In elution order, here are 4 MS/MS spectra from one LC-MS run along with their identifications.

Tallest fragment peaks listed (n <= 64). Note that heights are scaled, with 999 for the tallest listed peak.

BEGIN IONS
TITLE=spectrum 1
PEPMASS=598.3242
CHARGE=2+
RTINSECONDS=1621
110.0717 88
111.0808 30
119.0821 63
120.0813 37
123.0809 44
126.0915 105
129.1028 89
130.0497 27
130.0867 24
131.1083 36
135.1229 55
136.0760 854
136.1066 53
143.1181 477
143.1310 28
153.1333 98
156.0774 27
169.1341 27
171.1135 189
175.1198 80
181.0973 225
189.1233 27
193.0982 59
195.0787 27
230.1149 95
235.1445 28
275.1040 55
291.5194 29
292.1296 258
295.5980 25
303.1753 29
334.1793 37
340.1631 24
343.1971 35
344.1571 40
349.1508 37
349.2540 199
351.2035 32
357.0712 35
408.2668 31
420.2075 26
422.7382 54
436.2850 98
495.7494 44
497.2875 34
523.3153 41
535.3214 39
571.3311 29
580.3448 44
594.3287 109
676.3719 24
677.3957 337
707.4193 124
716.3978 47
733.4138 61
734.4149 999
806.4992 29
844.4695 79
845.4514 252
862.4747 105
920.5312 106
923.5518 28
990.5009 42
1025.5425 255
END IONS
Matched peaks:
  153.13 y1 +K[Label:13C(6)]
  349.25 y3 +PV
  436.29 y4 +S
  523.32 y5 +S
  580.34 y6 +G
  677.40 y7 +P
  734.41 y8 +G
  862.47 y9 +Q
  1025.54 y10 +Y
  171.11 b2 +AV
  334.18 b3 +Y
  135.12 y1-H2O
  136.11 y1-NH3
  716.40 y8-H2O
  844.47 y9-H2O
  845.45 y9-NH3
  422.74 y9-H2O 2+
  143.12 a2
  292.13 internal YQ
  340.16 internal QGPG
  349.15 internal YQG
  136.08 imm. Y
First choice: AVYQGPGSSPVK[Label:13C(6)]
Confidence: 0.99
Bond coverage: 9 of 11; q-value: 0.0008; Species: Mus musculus

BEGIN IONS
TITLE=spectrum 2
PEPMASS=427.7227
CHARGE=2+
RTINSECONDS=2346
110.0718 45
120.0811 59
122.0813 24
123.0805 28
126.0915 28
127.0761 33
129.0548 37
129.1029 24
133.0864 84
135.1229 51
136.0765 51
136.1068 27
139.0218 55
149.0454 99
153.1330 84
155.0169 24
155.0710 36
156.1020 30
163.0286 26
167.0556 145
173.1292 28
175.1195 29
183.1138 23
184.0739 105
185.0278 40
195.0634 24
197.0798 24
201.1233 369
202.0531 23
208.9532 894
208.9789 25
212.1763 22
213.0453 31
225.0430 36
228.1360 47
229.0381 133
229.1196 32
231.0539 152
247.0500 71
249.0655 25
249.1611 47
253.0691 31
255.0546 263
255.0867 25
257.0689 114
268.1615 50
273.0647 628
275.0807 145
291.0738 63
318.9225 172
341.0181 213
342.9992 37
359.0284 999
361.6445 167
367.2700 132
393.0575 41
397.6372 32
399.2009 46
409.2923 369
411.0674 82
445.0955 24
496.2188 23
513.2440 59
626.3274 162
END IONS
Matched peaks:
  153.13 y1 +K[Label:13C(6)]
  268.16 y2 +D
  399.20 y3 +M
  513.24 y4 +N
  626.33 y5 +L
  229.12 b2 +DI
  135.12 y1-H2O
  136.11 y1-NH3
  496.22 y4-NH3
  201.12 a2
First choice: DILNMDK[Label:13C(6)]
Confidence: 0.85
Bond coverage: 5 of 6; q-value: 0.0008; Species: Mus musculus

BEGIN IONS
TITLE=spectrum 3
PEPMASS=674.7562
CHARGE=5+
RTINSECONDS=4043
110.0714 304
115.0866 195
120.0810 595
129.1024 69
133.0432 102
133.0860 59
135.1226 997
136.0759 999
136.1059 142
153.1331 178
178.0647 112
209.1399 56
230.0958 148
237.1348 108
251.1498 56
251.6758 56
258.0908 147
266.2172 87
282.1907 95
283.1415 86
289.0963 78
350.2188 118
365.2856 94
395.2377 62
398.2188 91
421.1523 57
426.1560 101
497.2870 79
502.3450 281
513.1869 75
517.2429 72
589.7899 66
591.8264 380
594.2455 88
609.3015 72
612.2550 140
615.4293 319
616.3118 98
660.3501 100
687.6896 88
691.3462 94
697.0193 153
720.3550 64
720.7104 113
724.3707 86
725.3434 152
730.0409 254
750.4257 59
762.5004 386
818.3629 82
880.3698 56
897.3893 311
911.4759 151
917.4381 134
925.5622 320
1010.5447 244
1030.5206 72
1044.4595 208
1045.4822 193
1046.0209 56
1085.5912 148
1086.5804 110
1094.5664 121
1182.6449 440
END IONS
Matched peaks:
  153.13 y1 +K[Label:13C(6)]
  266.22 y2 +L
  365.29 y3 +V
  502.35 y4 +H
  251.68 y4 2+
  615.43 y5 +I
  762.50 y6 +F
  925.56 y7 +Y
  1085.59 y8 +C[Carbamidomethyl]
  1182.64 y9 +P
  591.83 y9 2+
  289.10 b2 +C[Carbamidomethyl]Q
  426.16 b3 +H
  513.19 b4 +S
  612.26 b5 +V
  725.34 b6 +L
  897.39 b8 +GD
  1044.46 b9 +F
  589.79 b10 2+ +K[Label:13C(6)]
  697.02 b18 3+
  1094.57 b19 2+ +V
  730.04 b19 3+
  135.12 y1-H2O
  136.11 y1-NH3
  594.25 b5-H2O
  880.37 b8-NH3
  133.04 a1
  209.14 internal HV-CO
  230.10 internal PC[Carbamidomethyl]-CO
  237.13 internal HV
  251.15 internal IH
  258.09 internal PC[Carbamidomethyl]
  282.19 internal FK[Label:13C(6)]
  283.14 internal PGQ
  350.22 internal IHV
  395.24 internal K[Label:13C(6)]PY
  398.22 internal FIH
  421.15 internal PC[Carbamidomethyl]Y
  497.29 internal FIHV
  517.24 internal PGQAY
  616.31 internal PGQAYV
  818.36 internal PC[Carbamidomethyl]YFIH
  110.07 imm. H
  120.08 imm. F
  136.08 imm. Y
First choice: C[Carbamidomethyl]QHSVLGDFK[Label:13C(6)]PYK[Label:13C(6)]PGQAYVPC[Carbamidomethyl]YFIHVLK[Label:13C(6)]
Confidence: 0.99
Bond coverage: 18 of 27; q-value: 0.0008; Species: Mus musculus

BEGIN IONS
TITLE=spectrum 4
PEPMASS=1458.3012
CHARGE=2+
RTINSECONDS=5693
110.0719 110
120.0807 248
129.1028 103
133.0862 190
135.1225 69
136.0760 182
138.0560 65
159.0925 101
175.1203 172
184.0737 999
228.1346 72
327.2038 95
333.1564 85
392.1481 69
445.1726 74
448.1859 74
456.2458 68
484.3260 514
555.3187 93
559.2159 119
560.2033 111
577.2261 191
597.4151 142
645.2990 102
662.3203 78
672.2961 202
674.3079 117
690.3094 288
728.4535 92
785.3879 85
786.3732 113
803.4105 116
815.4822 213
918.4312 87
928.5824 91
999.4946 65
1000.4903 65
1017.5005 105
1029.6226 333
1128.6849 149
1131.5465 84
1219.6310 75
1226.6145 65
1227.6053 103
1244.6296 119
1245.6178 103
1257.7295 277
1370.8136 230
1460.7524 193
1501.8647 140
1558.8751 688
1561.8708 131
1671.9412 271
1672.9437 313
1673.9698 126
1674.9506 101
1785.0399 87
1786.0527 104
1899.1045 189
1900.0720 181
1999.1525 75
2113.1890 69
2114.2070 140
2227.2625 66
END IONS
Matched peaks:
  175.12 y1 +R
  484.33 y4 +PLV
  597.42 y5 +L
  728.45 y6 +M
  815.48 y7 +S
  928.58 y8 +L
  1029.62 y9 +T
  1128.68 y10 +V
  1257.73 y11 +E
  1370.81 y12 +I
  1501.86 y13 +M
  1558.88 y14 +G
  1671.94 y15 +L
  1785.04 y16 +L
  1899.10 y17 +N
  2113.19 y19 +DV
  392.15 b3 +EDF
  577.23 b5 +AN
  690.31 b6 +I
  803.41 b7 +L
  918.43 b8 +D
  1017.50 b9 +V
  1131.55 b10 +N
  1244.63 b11 +L
  445.17 b4-H2O
  559.22 b5-H2O
  560.20 b5-NH3
  672.30 b6-H2O
  785.39 b7-H2O
  786.37 b7-NH3
  999.49 b9-H2O
  1226.61 b11-H2O
  1227.61 b11-NH3
  662.32 a6
  228.13 internal NI
  327.20 internal VNL
  333.16 internal FAN
  448.19 internal DFAN
  456.25 internal NILD
  120.08 imm. F
  1000.49 b9-H2O 13C
  1672.94 y15 13C
  1786.05 y16 13C
  2114.21 y19 13C
First choice: EDFANILDVNLLGMIEVTLSMLPLVR
Confidence: 0.90
Bond coverage: 20 of 25; Species: Mus musculus

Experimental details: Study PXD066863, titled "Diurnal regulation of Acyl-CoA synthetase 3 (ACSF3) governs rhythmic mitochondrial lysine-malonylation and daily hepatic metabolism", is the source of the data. Source organism: Mus musculus. Experimental condition: material: liver; genotype: Acsf3 knockdown (sh-Acsf3); time: 21 hour; extract: anti-malonyl-lysine antibody enrichment; spike-in: heavy SILAC liver reference mix. The digestion used trypsin. Which instrument and fragmentation? Orbitrap Exploris 480 and HCD.